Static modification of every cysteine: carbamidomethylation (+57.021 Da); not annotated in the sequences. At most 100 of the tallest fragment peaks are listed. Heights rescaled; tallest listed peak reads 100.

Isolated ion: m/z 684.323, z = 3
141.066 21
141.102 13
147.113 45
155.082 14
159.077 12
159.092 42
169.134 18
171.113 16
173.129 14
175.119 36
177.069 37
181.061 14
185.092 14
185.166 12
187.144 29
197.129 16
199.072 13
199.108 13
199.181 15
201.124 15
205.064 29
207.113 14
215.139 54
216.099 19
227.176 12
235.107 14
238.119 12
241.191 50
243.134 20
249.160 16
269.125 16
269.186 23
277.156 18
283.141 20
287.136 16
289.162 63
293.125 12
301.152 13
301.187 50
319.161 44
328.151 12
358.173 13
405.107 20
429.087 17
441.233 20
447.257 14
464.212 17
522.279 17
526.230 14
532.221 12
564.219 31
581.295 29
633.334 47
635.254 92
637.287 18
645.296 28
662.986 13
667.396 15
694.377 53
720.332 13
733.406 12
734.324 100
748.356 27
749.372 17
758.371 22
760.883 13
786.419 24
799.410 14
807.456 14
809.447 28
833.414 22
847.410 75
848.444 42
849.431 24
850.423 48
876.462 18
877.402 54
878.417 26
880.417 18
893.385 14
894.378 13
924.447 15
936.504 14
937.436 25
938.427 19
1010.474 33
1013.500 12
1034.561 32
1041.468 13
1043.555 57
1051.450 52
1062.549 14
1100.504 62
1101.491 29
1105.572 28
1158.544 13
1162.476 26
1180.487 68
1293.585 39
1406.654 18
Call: unknown

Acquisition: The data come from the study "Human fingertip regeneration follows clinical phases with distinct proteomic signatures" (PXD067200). Taxonomy: Homo sapiens. Wound fluid proteins separated by gel; gel regions excised, reduced, alkylated, in-gel trypsin digested; retention time peptide standards spiked; nano-LC with trap column, 90 min gradient; Q Exactive HF data-dependent acquisition, label-free. Sample conditions: material: wound fluid; clinical group: fingertip amputation wound; treatment: silicone finger cap. Enzyme: trypsin. Source instrument: Q Exactive HF.